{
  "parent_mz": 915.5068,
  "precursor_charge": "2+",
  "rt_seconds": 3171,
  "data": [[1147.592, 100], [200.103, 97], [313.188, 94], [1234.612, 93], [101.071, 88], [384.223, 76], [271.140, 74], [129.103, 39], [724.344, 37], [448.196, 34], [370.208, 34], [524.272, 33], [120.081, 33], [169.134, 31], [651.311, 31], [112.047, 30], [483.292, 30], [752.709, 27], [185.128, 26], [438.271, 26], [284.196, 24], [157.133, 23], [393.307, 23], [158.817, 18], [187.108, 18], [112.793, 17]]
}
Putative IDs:
1) IAQAVISPVVQAEFTEK: firm
Elemental formula: C83H136N20O26; Calculated mass: 1828.9935 Da; Precursor mass error: +3.0 ppm; Intensity explained: 78%; Bonds covered: 8 of 16; Measured neutral mass: 1828.999 Da; Order not shown by the fragments: I1-A2, P8-Q11, A12-E13, F14-K17
What each peak is:
ion	m/z
y4	524.272
y6 +AE	724.344
y10	1147.592
y11 +S	1234.612
b2 +IA	185.128
b3 +Q	313.188
b4 +A	384.223
b5 +V	483.292
y1-18	129.103
a2	157.133
internal-AQ	200.103
internal-AQA	271.140
internal-AVI	284.196
internal-AQAV	370.208
Imm-Q	101.071
Imm-F	120.081

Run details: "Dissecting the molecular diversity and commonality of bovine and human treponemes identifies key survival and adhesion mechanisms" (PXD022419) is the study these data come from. The sample: organism: Treponema pedis; material: cell pellet. The digest was prepared with trypsin. Instrument for these spectra: Q Exactive.